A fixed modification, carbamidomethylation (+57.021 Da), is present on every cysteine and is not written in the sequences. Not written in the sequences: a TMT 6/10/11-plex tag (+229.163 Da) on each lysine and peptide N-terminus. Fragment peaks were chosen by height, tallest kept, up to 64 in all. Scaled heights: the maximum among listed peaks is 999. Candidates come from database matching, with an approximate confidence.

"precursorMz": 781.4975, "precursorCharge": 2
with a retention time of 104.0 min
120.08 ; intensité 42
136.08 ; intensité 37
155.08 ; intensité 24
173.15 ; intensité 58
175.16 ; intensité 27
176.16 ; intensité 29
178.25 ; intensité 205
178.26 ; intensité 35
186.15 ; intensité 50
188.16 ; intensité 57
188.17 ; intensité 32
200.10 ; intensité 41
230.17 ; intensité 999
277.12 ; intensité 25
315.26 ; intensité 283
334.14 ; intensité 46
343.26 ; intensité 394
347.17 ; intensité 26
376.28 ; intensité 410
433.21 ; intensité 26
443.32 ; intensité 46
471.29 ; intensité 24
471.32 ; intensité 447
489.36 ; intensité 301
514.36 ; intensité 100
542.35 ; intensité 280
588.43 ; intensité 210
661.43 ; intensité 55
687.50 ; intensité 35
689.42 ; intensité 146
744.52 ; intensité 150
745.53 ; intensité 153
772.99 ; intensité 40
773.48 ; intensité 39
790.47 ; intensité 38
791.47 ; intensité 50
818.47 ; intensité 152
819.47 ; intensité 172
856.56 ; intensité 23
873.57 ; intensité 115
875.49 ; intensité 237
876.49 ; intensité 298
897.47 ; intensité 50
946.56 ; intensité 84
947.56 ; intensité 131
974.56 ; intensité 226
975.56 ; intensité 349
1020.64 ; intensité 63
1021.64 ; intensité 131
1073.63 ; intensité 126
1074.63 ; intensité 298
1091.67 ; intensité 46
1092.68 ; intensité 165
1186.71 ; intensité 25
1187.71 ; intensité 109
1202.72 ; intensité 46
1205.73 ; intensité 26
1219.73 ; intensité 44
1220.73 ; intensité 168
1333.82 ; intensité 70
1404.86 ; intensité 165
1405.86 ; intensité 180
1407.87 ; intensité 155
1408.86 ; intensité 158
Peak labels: y1 +K 376.28 | y2 +I 489.36 | y3 +V 588.43 | y4 +V 687.50 | y5 +G 744.52 | y6 +E 873.57 | y7 +F 1020.64 | y8 +A 1091.67 | y9 +Q 1219.73 | b1 +I 343.26 | b2 +Q 471.32 | b3 +A 542.35 | b4 +F 689.42 | b5 +E 818.47 | b6 +G 875.49 | b7 +V 974.56 | b8 +V 1073.63 | b9 +I 1186.71 | a1 315.26 | a2 443.32 | a3 514.36 | a4 661.43 | a5 790.47 | a7 946.56 | internal-QA 200.10 | internal-FE 277.12 | internal-FEG 334.14 | internal-QAF 347.17 | internal-FEGV 433.21 | imm(F) 120.08 | intact tag 230.17
Call: IQAFEGVVIK
How sure: high, 99%
Mods: only the fixed ones
Calculated monoisotopic mass: 1560.9645 Da
Precursor error: +10.2 ppm
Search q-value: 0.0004
From protein: Large ribosomal subunit protein bL19 (rplS, B8FRL1)
Neutral mass: 1560.980 Da

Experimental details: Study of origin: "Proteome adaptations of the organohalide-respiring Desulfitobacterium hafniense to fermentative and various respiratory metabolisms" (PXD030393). Sampled organism(s): Desulfitobacterium hafniense DCB-2. Sample conditions: strain: DCB-2; material: cells; extract: OFF-Gel peptide fraction; fraction: 04. Digestion protease: trypsin. Tandem mass spectra were obtained on Orbitrap Fusion Lumos by means of HCD fragmentation.